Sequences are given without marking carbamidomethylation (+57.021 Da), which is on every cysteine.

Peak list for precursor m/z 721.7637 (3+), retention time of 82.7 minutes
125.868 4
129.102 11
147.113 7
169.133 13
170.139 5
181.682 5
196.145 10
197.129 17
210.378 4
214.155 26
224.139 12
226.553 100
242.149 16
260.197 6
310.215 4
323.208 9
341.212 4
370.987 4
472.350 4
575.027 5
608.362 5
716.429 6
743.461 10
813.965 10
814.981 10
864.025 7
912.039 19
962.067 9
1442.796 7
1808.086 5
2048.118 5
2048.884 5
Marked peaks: 129.10 y1-18, 147.11 y1, 214.16 a2, 224.14 b2-18, 242.15 b2, 260.20 y2, 323.21 b3-18, 341.21 b3, 472.35 y4, 608.36 y18^3+, 743.46 y7, 813.97 y16^2+, 912.04 y18^2+, 1442.80 y14
Rank 1: QIVPVLAGSAEKNIGVDVLLK
Match probability: 90%
Also possible: none
Monoisotopic mass: 2162.2675 Da | Intensity explained: 40% | Bond coverage: 8 of 20 | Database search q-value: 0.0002 | From protein: Elongation factor G (SAMN02745226_00200, A0A1M7RV98) | Residues: 238-258 | Residues the ladder does not order: Q1-I2, P4-V5, L6-A7, G8-I14, G15-D17, V18-L19

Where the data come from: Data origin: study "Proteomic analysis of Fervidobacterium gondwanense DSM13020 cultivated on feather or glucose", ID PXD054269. Sample organism: Fervidobacterium gondwanense DSM 13020. Proteins extracted by bead-beating, short SDS-PAGE migration, single band excised, cysteine alkylation, trypsin digestion; peptides analysed on Orbitrap Exploris 480 in data-dependent mode; spectral counting quantification. The digesting enzyme was trypsin. The peptides were measured on Orbitrap Exploris 480.